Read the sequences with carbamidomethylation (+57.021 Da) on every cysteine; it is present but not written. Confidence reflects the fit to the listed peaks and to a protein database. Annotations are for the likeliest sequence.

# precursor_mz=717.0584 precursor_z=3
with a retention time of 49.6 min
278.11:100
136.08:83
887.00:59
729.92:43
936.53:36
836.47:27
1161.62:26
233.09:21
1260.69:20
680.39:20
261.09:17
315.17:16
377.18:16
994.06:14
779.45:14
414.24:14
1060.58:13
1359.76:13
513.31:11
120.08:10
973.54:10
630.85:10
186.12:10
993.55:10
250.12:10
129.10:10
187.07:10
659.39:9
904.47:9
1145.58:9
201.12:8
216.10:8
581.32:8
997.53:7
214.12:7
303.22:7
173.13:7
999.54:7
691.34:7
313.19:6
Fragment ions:
m/z 129.10: y(1)-H2O+
m/z 136.08: immonium Y
m/z 173.13: int. VT-CO
m/z 186.12: int. NV-CO
m/z 201.12: int. VT
m/z 214.12: int. NV
m/z 216.10: int. TN
m/z 250.12: a(2)+
m/z 261.09: b(2)-NH3+
m/z 278.11: b(2)+
m/z 303.22: y(2)+
m/z 313.19: int. NVV
m/z 315.17: int. NVT
m/z 377.18: b(3)+
m/z 414.24: int. VTNV
m/z 581.32: y(10)++
m/z 630.85: y(11)++
m/z 659.39: y(5)+
m/z 680.39: y(12)++
m/z 691.34: b(6)+
m/z 729.92: y(13)++
m/z 779.45: y(14)++
m/z 836.47: y(15)++
m/z 887.00: y(16)++
m/z 936.53: y(17)++
m/z 973.54: y(8)+
m/z 993.55: y(18)++
m/z 994.06: y(18)++ M+1
m/z 1060.58: y(9)+
m/z 1161.62: y(10)+
m/z 1260.69: y(11)+
m/z 1359.76: y(12)+
Candidate: YNVTNVVVVTSSQVEQVRK
Confidence in the match: 99%
Other possibilities: none
Chemical formula: C93H157N27O31; Error: -0.2 ppm; Explained intensity: 89%; Cleavages seen: 13 of 18; Precursor neutral mass: 2148.153 Da; Residues whose order the peaks leave open: S12-V14, E15-V17, R18-K19

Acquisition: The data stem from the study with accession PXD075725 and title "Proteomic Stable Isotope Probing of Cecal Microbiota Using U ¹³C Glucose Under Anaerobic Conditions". The proteins were cleaved with trypsin. Mass spectrometer Orbitrap Fusion Lumos, fragmentation HCD.